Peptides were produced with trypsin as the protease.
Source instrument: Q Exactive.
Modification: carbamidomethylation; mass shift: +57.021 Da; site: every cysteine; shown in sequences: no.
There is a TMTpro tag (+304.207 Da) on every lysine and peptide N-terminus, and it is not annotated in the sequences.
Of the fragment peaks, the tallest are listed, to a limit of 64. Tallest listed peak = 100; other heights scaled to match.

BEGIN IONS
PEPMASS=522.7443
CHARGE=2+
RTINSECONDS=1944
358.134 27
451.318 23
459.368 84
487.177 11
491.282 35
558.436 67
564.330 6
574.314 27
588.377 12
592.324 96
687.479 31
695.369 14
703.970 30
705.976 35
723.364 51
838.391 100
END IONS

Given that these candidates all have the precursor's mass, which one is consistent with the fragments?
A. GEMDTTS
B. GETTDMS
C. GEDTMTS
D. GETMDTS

The answer is D, GETMDTS.

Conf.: probable, 95%
Fragment annotation: b5 = 838.39; b3 = 592.32; b4 = 723.36; b2 = 491.28; b3-H2O = 574.31; a4 = 695.37; a3 = 564.33